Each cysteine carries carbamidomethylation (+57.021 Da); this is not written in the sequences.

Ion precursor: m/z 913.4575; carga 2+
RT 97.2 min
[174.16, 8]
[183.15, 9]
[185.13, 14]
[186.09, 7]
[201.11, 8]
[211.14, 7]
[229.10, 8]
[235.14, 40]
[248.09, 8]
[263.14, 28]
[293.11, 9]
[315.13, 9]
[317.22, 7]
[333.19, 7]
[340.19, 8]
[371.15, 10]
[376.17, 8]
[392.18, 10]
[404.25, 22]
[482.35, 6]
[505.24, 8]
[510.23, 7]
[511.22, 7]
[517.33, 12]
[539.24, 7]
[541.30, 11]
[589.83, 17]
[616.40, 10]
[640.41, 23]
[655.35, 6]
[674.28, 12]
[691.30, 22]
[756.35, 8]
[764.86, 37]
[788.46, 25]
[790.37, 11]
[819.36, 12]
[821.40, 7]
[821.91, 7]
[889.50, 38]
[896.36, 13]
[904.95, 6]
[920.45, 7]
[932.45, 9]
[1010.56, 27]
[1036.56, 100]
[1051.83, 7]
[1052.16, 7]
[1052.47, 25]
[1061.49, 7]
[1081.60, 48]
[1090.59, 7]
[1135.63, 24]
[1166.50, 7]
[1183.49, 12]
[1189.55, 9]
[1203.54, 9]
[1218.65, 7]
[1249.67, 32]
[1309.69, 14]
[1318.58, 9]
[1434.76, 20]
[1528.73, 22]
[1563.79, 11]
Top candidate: VYEGQNVFTGDVISGLK
Certainty: 90%
Molecular formula: C82H128N20O27
Intensity explained: 47%
Backbone bonds with an ion: 11 of 16
Protein: Alpha-galactosidase (Naga, G3I0F7)
Protein positions: 365-381
Taxon: Cricetulus griseus
Order not shown by the fragments: V1-Y2, G4-Q5, G10-D11, G15-K17
Fragment assignments: y3 = 317.22, y4 = 404.25, y5 = 517.33, y6 = 616.40, y8 = 788.46, y9 = 889.50, y10 = 1036.56, y11 = 1135.63, y12 = 1249.67, y14 = 1434.76, y15 = 1563.79, b2 = 263.14, b3 = 392.18, b6 = 691.30, b7 = 790.37, b6-NH3 = 674.28, a2 = 235.14, prec-NH3^2 = 904.95, GQ internal = 186.09, YE internal = 293.11, EGQ internal = 315.13

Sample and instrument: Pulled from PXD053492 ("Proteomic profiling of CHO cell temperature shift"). Source organism: Cricetulus griseus. Conditions of this sample: strain: CHO-K1 (monoclonal antibody producing); material: cells; medium: SFM-II; treatment: temperature shift to 31 °C. Enzymatic digestion was performed using trypsin. Note that the data were acquired on Orbitrap Eclipse with HCD fragmentation.